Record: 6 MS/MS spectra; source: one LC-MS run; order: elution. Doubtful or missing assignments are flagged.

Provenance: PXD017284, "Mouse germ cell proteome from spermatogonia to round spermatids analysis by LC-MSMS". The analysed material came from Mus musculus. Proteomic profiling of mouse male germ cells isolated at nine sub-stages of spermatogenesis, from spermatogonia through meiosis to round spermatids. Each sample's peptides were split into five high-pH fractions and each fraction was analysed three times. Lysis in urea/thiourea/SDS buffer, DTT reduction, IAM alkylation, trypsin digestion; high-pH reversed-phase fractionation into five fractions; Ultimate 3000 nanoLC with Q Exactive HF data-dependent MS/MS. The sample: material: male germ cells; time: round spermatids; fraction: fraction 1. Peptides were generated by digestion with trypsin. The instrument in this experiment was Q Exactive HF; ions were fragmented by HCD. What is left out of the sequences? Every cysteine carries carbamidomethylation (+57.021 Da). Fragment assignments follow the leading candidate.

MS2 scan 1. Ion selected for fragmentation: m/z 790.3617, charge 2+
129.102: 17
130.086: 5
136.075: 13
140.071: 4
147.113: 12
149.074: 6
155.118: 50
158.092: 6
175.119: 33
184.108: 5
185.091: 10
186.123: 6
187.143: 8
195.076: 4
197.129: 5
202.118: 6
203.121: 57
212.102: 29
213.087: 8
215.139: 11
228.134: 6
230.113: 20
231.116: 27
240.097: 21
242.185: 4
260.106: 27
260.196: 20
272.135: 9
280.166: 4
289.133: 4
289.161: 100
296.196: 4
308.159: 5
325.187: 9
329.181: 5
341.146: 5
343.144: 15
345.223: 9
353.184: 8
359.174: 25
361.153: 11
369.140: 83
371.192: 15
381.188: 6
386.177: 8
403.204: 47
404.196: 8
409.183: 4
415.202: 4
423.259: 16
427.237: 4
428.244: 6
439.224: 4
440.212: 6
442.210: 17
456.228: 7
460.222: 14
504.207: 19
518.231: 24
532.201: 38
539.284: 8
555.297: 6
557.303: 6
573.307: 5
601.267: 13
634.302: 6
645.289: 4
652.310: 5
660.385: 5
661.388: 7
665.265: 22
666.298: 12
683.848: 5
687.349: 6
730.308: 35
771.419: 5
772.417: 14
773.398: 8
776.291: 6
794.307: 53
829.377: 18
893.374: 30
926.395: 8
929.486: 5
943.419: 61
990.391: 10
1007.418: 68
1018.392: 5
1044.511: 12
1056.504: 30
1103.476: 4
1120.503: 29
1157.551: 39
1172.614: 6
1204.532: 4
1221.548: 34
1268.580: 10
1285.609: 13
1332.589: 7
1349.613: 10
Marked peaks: {"y1": 175.12, "y2": 289.16, "y3": 403.20, "y4": 518.23, "y5": 665.27, "y6": 794.31, "y7": 893.37, "y8": 1007.42, "y9": 1120.50, "y10": 1221.55, "y11": 1349.61, "b2": 231.12, "b3": 359.17, "b4": 460.22, "b5": 573.31, "b6": 687.35, "y1-NH3": 158.09, "y2-NH3": 272.14, "y3-NH3": 386.18, "y5-CH4SO": 601.27, "y6-CH4SO": 730.31, "y6-H2O": 776.29, "y7-CH4SO": 829.38, "y8-CH4SO": 943.42, "y8-NH3": 990.39, "y9-CH4SO": 1056.50, "y9-NH3": 1103.48, "y10-CH4SO": 1157.55, "y10-NH3": 1204.53, "y11-CH4SO": 1285.61, "y11-NH3": 1332.59, "y11-H2O++": 666.30, "b4-H2O": 442.21, "b5-H2O": 555.30, "a2": 203.12, "int TL-CO": 187.14, "int TL-H2O": 197.13, "int QT-CO": 202.12, "int QT-H2O": 212.10, "int TL": 215.14, "int LN": 228.13, "int QT": 230.11, "int MQ": 260.11, "int TLN": 329.18, "int MQT-H2O": 343.14, "int MQT": 361.15}
Leading candidate: VMQTLNVEM(ox)N(deam)NNR
Estimated probability: 75%
Other possibilities: VMQTLNVEM(ox)NN(deam)NR [25%]
Protein's organism: Mus musculus

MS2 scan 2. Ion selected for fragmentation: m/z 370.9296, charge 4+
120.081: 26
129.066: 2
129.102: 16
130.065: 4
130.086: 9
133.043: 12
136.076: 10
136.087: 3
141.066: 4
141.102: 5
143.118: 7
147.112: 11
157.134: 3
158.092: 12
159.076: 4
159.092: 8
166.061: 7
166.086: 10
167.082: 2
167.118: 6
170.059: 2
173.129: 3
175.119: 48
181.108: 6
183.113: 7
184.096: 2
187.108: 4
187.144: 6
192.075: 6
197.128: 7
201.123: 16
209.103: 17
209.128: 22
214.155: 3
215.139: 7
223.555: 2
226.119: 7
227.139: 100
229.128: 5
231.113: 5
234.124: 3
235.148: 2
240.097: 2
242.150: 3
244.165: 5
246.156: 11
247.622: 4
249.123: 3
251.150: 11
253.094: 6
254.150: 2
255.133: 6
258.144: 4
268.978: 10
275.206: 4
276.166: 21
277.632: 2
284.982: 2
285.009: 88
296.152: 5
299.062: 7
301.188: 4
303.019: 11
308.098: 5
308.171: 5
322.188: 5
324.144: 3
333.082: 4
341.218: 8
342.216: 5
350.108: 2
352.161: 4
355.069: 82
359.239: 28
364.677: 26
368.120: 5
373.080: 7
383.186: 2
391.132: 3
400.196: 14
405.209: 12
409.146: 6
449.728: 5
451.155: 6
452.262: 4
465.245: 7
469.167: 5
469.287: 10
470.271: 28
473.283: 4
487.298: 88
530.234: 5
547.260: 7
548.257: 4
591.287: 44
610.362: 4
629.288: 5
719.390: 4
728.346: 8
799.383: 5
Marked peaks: {"y1": 175.12, "y2": 276.17, "y3": 405.21, "y4": 591.29, "y5": 728.35, "y5++": 364.68, "y6": 799.38, "y6++": 400.20, "y7++": 449.73, "b3": 368.12, "b4": 469.17, "y1-NH3": 158.09, "b3-H2O": 350.11, "b4-H2O": 451.16, "immonium W": 159.09}
Leading candidate: DDHTIVAHWETR with an M+1 precursor
Estimated probability: 99%
Mods: none
Calculated mass: 1478.6902 Da
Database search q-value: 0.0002
Protein's organism: Mus musculus
Order not fixed by the main ion series: D1-H3

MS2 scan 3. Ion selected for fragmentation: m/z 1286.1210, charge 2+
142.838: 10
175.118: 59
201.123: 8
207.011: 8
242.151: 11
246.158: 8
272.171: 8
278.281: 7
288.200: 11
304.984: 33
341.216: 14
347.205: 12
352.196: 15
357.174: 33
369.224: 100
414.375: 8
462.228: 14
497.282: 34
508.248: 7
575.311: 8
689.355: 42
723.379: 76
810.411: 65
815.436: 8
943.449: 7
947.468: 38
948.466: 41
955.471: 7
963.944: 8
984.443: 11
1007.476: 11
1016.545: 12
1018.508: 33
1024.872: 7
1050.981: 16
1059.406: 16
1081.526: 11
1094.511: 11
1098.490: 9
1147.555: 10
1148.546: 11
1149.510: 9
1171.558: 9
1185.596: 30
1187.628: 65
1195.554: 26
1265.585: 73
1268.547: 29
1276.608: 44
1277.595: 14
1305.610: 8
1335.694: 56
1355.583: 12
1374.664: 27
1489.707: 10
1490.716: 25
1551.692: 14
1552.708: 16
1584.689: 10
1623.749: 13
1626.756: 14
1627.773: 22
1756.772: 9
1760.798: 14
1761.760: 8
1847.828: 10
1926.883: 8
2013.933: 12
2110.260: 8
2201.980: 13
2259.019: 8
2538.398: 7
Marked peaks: {"y1": 175.12, "y2": 272.17, "y3": 369.22, "y4": 497.28, "y6": 723.38, "y7": 810.41, "y8": 947.47, "y9": 1018.51, "y10": 1147.56, "y13": 1490.72, "y14": 1627.77, "y15": 1756.77, "y17": 1926.88, "y17++": 963.94, "y18": 2013.93, "y18++": 1007.48, "y19++": 1050.98, "y21++": 1171.56, "b3": 357.17, "b11": 1195.55, "b14": 1552.71, "b15": 1623.75, "b16": 1760.80, "b17": 1847.83, "b20": 2201.98, "y3-NH3": 352.20, "a2": 201.12, "parent-H2O++": 1276.61, "int QL": 242.15, "y8 isotope": 948.47}
Leading candidate: VEQLSSGLEHDN(deam)LEAHSPEQPPR with an M+1 precursor
Estimated probability: 90%
Mods: deamidation on N12
Calculated mass: 2569.2045 Da
Protein's organism: Mus musculus
Order not fixed by the main ion series: V1-E2, G7-L8, N12-L13, P18-E19

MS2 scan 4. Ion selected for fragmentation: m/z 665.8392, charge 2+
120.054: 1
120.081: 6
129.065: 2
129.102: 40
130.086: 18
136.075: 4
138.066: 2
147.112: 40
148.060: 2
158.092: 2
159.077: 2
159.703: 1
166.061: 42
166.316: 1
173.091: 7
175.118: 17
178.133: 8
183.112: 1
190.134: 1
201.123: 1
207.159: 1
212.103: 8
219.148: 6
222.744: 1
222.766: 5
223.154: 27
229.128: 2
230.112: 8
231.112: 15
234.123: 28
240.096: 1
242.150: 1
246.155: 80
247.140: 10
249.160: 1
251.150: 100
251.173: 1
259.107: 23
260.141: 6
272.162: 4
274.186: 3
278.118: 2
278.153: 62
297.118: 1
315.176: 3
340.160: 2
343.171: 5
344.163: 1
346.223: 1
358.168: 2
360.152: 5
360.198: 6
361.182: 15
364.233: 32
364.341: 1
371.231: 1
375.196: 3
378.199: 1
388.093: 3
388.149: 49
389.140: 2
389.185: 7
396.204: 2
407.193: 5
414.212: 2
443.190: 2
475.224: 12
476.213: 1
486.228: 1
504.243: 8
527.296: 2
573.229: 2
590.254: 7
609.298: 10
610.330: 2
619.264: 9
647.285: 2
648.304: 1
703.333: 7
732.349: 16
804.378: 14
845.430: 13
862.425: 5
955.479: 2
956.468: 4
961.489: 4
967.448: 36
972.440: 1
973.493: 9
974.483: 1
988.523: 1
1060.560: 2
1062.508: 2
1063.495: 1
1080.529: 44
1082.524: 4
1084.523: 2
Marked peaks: {"y1": 175.12, "y2": 246.16, "y3": 361.18, "y4": 476.21, "y5": 590.25, "y6": 703.33, "y7": 804.38, "y8": 967.45, "y9": 1080.53, "y10++": 609.30, "b2": 251.15, "b3": 364.23, "b4": 527.30, "y1-NH3": 158.09, "y2-NH3": 229.13, "y3-H2O": 343.17, "y5-NH3": 573.23, "y8-H2O++": 475.22, "y9-NH3": 1063.50, "b3-H2O": 346.22, "b5-H2O": 610.33, "a2": 223.15, "int LYT": 378.20, "int HLY": 414.21, "immonium Y": 136.08}
Leading candidate: IHLYTLNDN(deam)AR
Estimated probability: 80%
Other possibilities: IHLYTLN(deam)DNAR [15%]
Protein's organism: Mus musculus

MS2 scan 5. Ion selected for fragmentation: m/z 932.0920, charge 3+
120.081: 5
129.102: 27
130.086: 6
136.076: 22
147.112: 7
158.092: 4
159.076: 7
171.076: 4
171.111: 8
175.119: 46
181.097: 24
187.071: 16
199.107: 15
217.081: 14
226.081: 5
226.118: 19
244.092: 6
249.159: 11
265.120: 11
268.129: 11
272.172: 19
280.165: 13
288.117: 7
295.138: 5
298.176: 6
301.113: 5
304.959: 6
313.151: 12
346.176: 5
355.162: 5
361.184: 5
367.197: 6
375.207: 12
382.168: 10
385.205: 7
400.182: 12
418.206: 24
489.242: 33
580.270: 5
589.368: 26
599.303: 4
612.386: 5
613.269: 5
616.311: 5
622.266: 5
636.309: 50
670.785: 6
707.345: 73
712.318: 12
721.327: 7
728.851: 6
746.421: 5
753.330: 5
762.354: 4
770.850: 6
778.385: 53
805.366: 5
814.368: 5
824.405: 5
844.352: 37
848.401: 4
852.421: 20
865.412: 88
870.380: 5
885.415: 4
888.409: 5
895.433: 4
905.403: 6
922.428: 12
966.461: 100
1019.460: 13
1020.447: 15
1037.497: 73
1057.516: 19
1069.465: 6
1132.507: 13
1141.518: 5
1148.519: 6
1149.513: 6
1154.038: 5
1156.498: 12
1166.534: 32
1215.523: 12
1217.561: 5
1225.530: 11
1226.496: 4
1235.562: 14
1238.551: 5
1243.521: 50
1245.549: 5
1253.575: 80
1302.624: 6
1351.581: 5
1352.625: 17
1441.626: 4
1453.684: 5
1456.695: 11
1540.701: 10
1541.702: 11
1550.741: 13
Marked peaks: {"y1": 175.12, "y3": 361.18, "y3++": 181.10, "y4": 418.21, "y5": 489.24, "y6": 636.31, "y7": 707.35, "y8": 778.39, "y9": 865.41, "y10": 966.46, "y11": 1037.50, "y12": 1166.53, "y13": 1253.58, "y14": 1352.63, "y15": 1453.68, "y16": 1550.74, "y23++": 1154.04, "b2": 187.07, "b3": 244.09, "b8": 844.35, "b10": 1069.47, "b11": 1156.50, "b12": 1243.52, "b12++": 622.27, "b13++": 670.79, "b14": 1441.63, "b14++": 721.33, "b15": 1540.70, "b15++": 770.85, "b16++": 814.37, "b26++": 1245.55, "y1-NH3": 158.09, "y9-NH3": 848.40, "y12-H2O": 1148.52, "y12-NH3": 1149.51, "y13-H2O": 1235.56, "b3-H2O": 226.08, "b12-H2O": 1225.53, "b12-NH3": 1226.50, "b12-H2O++": 613.27, "b14-H2O++": 712.32, "b16-H2O++": 805.37, "b17-NH3++": 870.38, "b18-H2O++": 905.40, "a2": 159.08, "int PT-CO": 171.11, "int PT": 199.11, "int SE": 217.08, "int PQ": 226.12, "int PTV-H2O": 280.17, "int SEA": 288.12, "int PQS-H2O": 295.14, "int PTV": 298.18, "int GDQ": 301.11, "int PQS": 313.15, "int SPTV": 385.21, "int PQSS": 400.18, "immonium F": 120.08, "b15 isotope": 1541.70}
Leading candidate: GEGDQNSRPQSSPTVSEATSAAFAGGER with an M+1 precursor
Estimated probability: 99%
Mods: none
Calculated mass: 2792.2598 Da
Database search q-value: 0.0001
Protein's organism: Mus musculus
Order not fixed by the main ion series: G1-E2, D4-Q5, N6-R8, P9-Q10

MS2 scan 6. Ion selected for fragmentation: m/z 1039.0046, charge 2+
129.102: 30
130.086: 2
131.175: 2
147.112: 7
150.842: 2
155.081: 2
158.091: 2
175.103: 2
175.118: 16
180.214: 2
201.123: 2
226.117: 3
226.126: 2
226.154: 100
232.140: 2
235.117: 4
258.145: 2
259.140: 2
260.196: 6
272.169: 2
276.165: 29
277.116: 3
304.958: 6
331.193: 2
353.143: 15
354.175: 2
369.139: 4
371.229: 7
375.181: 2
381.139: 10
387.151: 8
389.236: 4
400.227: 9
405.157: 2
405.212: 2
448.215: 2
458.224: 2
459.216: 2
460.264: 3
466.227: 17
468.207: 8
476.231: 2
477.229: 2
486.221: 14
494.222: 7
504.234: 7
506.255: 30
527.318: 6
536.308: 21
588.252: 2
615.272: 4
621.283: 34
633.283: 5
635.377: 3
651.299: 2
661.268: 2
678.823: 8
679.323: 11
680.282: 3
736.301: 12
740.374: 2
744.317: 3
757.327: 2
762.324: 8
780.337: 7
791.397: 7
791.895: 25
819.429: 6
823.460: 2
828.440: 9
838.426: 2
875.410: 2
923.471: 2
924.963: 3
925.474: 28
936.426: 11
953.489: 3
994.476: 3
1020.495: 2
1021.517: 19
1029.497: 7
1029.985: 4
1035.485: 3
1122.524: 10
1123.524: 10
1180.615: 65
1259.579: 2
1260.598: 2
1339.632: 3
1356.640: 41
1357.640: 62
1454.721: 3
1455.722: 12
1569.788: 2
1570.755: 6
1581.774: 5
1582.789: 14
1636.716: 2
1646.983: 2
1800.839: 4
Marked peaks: no ion series assigned
Leading candidate: unassigned